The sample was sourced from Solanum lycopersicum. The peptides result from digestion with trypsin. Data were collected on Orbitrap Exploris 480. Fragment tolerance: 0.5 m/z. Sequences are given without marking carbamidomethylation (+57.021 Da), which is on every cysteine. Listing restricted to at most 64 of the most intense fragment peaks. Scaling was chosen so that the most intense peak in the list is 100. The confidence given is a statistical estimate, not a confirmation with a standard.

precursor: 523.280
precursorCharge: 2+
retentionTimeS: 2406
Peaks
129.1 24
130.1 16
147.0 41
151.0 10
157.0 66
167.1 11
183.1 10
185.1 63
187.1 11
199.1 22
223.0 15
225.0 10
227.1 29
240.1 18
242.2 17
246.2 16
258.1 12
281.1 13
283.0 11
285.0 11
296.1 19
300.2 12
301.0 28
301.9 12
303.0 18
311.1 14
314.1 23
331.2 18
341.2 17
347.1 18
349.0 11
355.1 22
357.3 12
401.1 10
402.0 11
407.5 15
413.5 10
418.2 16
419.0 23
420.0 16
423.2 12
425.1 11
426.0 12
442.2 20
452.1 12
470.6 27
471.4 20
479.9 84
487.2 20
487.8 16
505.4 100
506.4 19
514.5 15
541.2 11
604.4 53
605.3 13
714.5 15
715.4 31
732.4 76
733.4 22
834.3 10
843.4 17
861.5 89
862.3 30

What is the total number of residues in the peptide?
Peptide length = 10 residues.

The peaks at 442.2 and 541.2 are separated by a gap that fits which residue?
The residue matching the gap of 99.0 is valine (V), residue mass 99.1.

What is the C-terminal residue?
K (lysine).

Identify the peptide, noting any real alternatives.
SPEQVSATVK
How sure: 0.99

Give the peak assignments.
147.0 -> y1, 246.2 -> y2, 347.1 -> y3, 418.2 -> y4, 505.4 -> y5, 604.4 -> y6, 732.4 -> y7, 861.5 -> y8, 479.9 -> y9 2+, 185.1 -> b2, 314.1 -> b3, 442.2 -> b4, 541.2 -> b5, 129.1 -> y1-H2O, 715.4 -> y7-NH3, 843.4 -> y8-H2O, 167.1 -> b2-H2O, 296.1 -> b3-H2O, 157.0 -> a2, 514.5 -> prec-H2O 2+, 506.4 -> y5 iso1, 605.3 -> y6 iso1, 733.4 -> y7 iso1, 862.3 -> y8 iso1

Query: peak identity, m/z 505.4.
The ion observed at m/z 505.4 is y5. It represents the last 5 residues (SATVK), charge 1+.

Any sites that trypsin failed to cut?
No missed sites.

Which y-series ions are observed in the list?
y1, y2, y3, y4, y5, y6, y7, y8 and y9.